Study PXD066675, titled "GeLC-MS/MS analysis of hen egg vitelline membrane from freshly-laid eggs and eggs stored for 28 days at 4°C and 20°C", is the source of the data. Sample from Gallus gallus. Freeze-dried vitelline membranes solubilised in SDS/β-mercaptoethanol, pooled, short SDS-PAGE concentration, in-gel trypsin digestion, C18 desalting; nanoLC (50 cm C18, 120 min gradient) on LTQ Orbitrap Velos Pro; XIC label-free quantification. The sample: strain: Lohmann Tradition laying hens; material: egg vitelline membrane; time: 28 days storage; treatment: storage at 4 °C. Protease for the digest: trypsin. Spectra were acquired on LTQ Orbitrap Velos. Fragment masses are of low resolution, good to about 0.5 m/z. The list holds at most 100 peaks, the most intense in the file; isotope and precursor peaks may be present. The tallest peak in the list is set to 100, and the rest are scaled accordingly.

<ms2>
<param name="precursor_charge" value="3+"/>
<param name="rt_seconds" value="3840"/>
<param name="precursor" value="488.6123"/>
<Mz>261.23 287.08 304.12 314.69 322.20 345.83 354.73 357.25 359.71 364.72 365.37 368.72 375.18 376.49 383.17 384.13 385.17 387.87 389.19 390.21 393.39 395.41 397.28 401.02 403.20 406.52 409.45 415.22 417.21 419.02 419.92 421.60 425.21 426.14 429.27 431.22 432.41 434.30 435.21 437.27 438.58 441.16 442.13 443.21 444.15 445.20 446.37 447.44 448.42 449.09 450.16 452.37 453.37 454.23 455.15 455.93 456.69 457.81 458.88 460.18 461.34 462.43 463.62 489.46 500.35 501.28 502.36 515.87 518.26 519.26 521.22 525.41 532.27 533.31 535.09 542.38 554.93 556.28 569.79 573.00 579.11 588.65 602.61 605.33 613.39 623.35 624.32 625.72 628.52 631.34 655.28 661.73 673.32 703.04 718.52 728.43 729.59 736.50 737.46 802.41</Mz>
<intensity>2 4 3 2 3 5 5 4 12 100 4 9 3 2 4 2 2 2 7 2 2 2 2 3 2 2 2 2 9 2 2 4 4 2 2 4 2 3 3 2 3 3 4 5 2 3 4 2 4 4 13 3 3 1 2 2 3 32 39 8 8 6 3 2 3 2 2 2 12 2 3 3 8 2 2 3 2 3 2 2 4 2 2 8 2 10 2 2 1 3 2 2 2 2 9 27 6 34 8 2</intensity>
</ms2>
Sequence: THIGITIPIGAEGGK (99%)
Modifications: none | Error: +0.5 ppm | Share of listed intensity explained: 46% | Cleavages seen: 5 of 14 | Measured neutral mass: 1462.815 Da
Fragment assignments: 461.34 y(5), 518.26 y(6) +G, 631.34 y(7) +I, 728.43 y(8) +P, 364.72 y(8)++, 623.35 b(6), 736.50 b(7) +I, 368.72 b(7)++, 417.21 b(8)++ +P, 443.21 y(5)-H2O, 718.52 b(7)-H2O, 359.71 b(7)-H2O++, 444.15 y(5)-H2O iso1, 519.26 y(6) iso1, 624.32 b(6) iso1, 729.59 y(8) iso1, 737.46 b(7) iso1